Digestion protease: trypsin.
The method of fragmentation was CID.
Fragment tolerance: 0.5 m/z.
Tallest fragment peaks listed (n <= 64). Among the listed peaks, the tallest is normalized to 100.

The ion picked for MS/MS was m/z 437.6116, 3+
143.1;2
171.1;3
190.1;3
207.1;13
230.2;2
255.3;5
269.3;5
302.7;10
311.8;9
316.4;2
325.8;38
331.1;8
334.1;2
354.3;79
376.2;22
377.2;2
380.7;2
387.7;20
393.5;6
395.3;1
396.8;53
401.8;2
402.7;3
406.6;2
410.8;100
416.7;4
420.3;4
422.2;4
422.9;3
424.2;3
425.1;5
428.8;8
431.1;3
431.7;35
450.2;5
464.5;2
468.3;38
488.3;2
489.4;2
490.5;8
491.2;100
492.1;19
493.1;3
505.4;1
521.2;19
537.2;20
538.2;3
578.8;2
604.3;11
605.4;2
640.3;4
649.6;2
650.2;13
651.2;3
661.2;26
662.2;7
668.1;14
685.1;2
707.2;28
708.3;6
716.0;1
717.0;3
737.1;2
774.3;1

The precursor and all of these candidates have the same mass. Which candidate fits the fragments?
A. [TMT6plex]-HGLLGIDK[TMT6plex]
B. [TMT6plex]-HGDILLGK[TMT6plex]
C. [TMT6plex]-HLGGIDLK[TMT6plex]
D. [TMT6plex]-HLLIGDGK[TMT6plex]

It's A: [TMT6plex]-HGLLGIDK[TMT6plex]. The b and y ions that match come to 17 for A, 3 for B, 13 for C and 5 for D.

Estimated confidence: 0.99
Peaks accounted for:
- y3^2, 302.7
- b4^2, 325.8
- y4^2, 331.1
- b5^2, 354.3
- y1, 376.2
- y1+i, 377.2
- y5^2, 387.7
- b6^2, 410.8
- b2, 424.2
- parent-18^3, 431.7
- b7^2, 468.3
- y2, 491.2
- y2+i, 492.1
- b3, 537.2
- b3+i, 538.2
- y3, 604.3
- y3+i, 605.4
- b4, 650.2
- b4+i, 651.2
- y4, 661.2
- y4+i, 662.2
- b5, 707.2
- b5+i, 708.3